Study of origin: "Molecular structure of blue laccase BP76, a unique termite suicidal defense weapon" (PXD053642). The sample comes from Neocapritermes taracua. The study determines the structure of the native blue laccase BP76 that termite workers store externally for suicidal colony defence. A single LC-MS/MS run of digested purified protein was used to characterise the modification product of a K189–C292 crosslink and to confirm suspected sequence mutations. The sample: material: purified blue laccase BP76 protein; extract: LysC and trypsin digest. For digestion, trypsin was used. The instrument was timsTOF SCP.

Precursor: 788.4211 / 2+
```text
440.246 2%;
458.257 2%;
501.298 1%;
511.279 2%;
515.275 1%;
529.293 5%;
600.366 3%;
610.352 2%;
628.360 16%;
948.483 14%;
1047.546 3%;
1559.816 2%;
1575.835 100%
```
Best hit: KDTIAVPSNGYAAIR
Certainty: about even
Not ruled out: none
Precursor neutral mass: 1574.828 Da
Fragment matches: 440.25 is b(4)-H2O | 458.26 is b(4) | 501.30 is a(5) | 511.28 is b(5)-H2O | 515.28 is y(10)-H2O++ | 529.29 is b(5) | 600.37 is a(6) | 610.35 is b(6)-H2O | 628.36 is b(6) | 948.48 is y(9) | 1047.55 is y(10) | 1575.84 is precursor